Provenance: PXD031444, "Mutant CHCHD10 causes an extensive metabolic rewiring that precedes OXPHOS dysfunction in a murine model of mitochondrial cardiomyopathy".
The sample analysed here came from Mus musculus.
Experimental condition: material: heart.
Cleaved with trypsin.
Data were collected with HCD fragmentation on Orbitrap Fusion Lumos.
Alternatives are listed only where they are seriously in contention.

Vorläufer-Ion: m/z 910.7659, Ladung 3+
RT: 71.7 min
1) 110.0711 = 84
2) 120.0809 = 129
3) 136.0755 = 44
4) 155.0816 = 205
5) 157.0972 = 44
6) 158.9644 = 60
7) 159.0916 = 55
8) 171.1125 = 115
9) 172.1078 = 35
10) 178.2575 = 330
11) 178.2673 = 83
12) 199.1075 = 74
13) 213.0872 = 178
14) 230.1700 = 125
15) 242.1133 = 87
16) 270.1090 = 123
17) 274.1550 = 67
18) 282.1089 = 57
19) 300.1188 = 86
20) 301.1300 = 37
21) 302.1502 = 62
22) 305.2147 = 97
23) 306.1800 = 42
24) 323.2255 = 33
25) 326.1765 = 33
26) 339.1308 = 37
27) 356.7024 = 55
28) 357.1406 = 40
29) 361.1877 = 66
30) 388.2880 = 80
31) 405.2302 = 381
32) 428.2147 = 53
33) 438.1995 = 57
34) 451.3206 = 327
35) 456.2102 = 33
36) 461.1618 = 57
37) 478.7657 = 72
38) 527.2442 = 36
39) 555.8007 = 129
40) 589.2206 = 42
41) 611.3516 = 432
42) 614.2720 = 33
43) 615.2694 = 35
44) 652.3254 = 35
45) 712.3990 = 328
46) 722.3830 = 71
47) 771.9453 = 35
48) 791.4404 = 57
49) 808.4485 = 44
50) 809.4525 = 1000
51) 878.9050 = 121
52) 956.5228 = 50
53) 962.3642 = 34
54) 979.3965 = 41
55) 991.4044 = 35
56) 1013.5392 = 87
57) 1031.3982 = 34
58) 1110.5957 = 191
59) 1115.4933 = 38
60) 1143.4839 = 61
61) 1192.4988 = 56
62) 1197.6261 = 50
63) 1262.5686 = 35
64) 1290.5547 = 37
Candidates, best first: {"VGPDSVQC[+57.0215]YHFGWSPGFPTC[+57.0215]K[+304.2071]": "almost certain"}
PTMs: carbamidomethylation on C8, carbamidomethylation on C20 and a TMTpro tag on K21 | Formula: C118[13C]7H177N29[15N]2O34S2 | Calculated monoisotopic mass: 2729.2691 Da | Matched intensity: 77% | Bond coverage: 12 of 20 | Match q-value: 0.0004 | Measured neutral mass: 2729.276 Da | Residues whose order the peaks leave open: V1-G2, P3-S5, V6-H10, G12-W13
Fragment ions: 451.3206 y1; 611.3516 y2; 306.1800 y2++; 712.3990 y3; 356.7024 y3++; 809.4525 y4; 405.2302 y4++; 956.5228 y5; 478.7657 y5++; 1013.5392 y6; 1110.5957 y7; 555.8007 y7++; 1197.6261 y8; 157.0972 b2; 456.2102 b5; 1143.4839 b10; 1290.5547 b11; 791.4404 y4-H2O; 438.1995 b5-H2O; 428.2147 a5; 1115.4933 a10; 1262.5686 a11; 155.0816 internal GP; 171.1125 internal PT-CO; 199.1075 internal PT; 213.0872 internal PD; 242.1133 internal SPG; 270.1090 internal GPD; 282.1089 internal PDS-H2O; 300.1188 internal PDS; 301.1300 internal YH; 302.1502 internal PGF; 357.1406 internal GPDS; 461.1618 internal C[+57.0215]YH; 527.2442 internal PDSVQ; 589.2206 internal QC[+57.0215]YH; 110.0711 imm. H; 120.0809 imm. F; 136.0755 imm. Y; 159.0916 imm. W; 305.2147 whole tag